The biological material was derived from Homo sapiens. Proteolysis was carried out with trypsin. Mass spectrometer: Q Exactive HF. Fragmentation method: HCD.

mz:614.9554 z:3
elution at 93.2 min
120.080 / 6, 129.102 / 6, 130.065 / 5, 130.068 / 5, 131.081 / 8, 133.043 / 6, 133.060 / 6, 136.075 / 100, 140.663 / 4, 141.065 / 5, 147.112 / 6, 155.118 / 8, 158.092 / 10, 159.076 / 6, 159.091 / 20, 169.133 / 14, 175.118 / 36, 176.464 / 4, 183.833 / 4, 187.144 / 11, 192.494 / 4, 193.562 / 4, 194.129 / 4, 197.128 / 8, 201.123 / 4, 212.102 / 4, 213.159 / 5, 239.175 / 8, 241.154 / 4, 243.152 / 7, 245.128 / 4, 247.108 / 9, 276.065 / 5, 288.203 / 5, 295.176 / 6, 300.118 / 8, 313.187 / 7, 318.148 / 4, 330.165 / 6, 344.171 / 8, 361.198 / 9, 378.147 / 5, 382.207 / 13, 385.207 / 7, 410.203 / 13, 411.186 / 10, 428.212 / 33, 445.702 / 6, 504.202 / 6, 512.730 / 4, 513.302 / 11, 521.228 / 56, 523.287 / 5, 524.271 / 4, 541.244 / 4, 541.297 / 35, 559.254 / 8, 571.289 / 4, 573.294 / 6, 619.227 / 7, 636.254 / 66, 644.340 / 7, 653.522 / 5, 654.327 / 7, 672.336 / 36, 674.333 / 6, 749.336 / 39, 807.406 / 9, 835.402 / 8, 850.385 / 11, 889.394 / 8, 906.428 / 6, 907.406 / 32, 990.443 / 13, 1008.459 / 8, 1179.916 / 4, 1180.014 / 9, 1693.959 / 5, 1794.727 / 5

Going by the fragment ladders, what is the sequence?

The precursor sits at m/z 614.9554 with charge 3+, so the neutral mass is 1841.844 Da.

y-ion ladder, read starting at the C-terminus, from H2O plus a proton (19.018):
y1 175.118: +156.100 = R
y2 361.198: +186.080 = W
y3 521.228: +160.030 = C(+57.02)
y4 636.254: +115.026 = D
y5 749.336: +113.082 = L/I
y6 850.385: +101.049 = T
y7 907.406: +57.021 = G
y8 1008.459: +101.053 = T
End of the y ladder to MH+: 834.39 = a gap of unknown composition

Stepping through the b ions from the N-terminus, beginning from a proton (1.007):
b1 155.118: +154.111 = K with the terminal +26.02
b3 313.187: +158.069 = a mass that would fit A + S, or G + T
b4 428.212: +115.025 = D
b5 541.297: +113.085 = L/I
b6 672.336: +131.039 = M
b7 835.402: +163.066 = Y

The steps fix (+26.02)-K<158.069>DLMYTGTLDC(+57.02)WR, where a mass stands for residues that they leave open. I and L are not distinguished.

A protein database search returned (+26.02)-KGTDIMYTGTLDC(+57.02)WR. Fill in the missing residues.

GT accounts for the 158.069 gap (calc. 158.069).
The whole peptide comes to 1841.844 Da, against 1841.844 measured.

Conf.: 90%
Interpreted peaks: 175.12 y1 +R | 361.20 y2 +W | 521.23 y3 +C(+57.02) | 636.25 y4 +D | 749.34 y5 +L | 850.39 y6 +T | 907.41 y7 +G | 1008.46 y8 +T | 155.12 b1 +(+26.02)-K | 313.19 b3 +GT | 428.21 b4 +D | 541.30 b5 +I | 672.34 b6 +M | 835.40 b7 +Y | 158.09 y1-NH3 | 344.17 y2-NH3 | 504.20 y3-NH3 | 619.23 y4-NH3 | 889.39 y7-H2O | 990.44 y8-H2O | 194.13 b2-H2O | 295.18 b3-H2O | 410.20 b4-H2O | 411.19 b4-NH3 | 523.29 b5-H2O | 524.27 b5-NH3 | 654.33 b6-H2O | 513.30 a5 | 644.34 a6 | 807.41 a7 | 131.08 internal GT-CO | 141.07 internal GT-H2O | 159.08 internal GT | 276.07 internal DC(+57.02) | 330.17 internal TDI | 133.04 imm C(cam) | 136.08 imm Y | 159.09 imm W